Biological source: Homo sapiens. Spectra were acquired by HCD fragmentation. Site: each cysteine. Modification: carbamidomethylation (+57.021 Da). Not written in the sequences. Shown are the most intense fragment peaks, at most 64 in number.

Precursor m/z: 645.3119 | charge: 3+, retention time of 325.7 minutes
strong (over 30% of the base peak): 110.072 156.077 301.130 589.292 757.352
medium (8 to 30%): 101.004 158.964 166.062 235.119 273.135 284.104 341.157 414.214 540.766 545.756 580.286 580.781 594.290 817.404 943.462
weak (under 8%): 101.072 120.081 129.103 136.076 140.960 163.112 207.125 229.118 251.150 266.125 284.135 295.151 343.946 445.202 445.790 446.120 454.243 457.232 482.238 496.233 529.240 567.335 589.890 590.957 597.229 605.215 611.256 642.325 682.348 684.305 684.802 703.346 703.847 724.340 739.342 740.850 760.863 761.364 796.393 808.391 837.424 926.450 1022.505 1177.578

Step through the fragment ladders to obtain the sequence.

The precursor's neutral mass is 1932.914 Da, given m/z 645.3119 and charge 3+.

y series | from C-terminus | start H2O + H+ (19.018):
y1 156.077: +137.059 = H
y2 284.135: +128.058 = Q
y3 341.157: +57.022 = G
y4 454.243: +113.086 = L/I
y6 682.348: +228.105 = a gap that fits D + L/I, or E + V, or M + P, or N + N (order open)
y7 796.393: +114.045 = N
y8 943.462: +147.069 = F
y10 1177.578: +234.116 = a gap that fits A + Y, or F + S, or H + P (order open)
Going from the last y ion to the whole peptide (MH+): 756.34 = a gap (residues unknown)

Reading from the N-terminal end, the b series starts at a proton (1.007):
b2 301.130: +300.123 = a gap that fits H + Y, or N + W (order open)
b3 414.214: +113.084 = L/I
b4 529.240: +115.026 = D
b5 642.325: +113.085 = L/I
b6 757.352: +115.027 = D

These singly charged ions give only part of the sequence: [gap 300.123]LDLD[gap 234.116]FN[gap 228.105]LGQH. Read L as L or I.

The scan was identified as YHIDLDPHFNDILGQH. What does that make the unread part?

Gap 300.123 -> YH (300.122)
Gap 234.116 -> PH (234.112)
Gap 228.105 -> DI (228.111)
The whole peptide comes to 1932.912 Da, against 1932.914 measured.

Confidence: 99%
Identified fragments:
101.072: immonium Q
110.072: immonium H
120.081: immonium F
136.076: immonium Y
156.077: y(1)+
207.125: internal PH-CO
229.118: internal ID
235.119: internal PH
251.150: internal HI
266.125: y(2)-H2O+
273.135: a(2)+
284.135: y(2)+
301.130: b(2)+
341.157: y(3)+
414.214: b(3)+
454.243: y(4)+
457.232: internal IDLD
496.233: b(8)++
529.240: b(4)+
540.766: y(9)++
580.286: y(10)-H2O++
580.781: y(10)-NH3++
589.292: y(10)++
590.957: y(15)+++
611.256: internal PHFND
642.325: b(5)+
682.348: y(6)+
684.305: b(11)++
684.802: b(11)++ M+1
703.346: y(12)++
724.340: internal PHFNDI
739.342: b(6)-H2O+
740.850: b(12)++
757.352: b(6)+
760.863: y(13)++
761.364: y(13)++ M+1
796.393: y(7)+
808.391: y(14)-H2O++
817.404: y(14)++
943.462: y(8)+
1177.578: y(10)+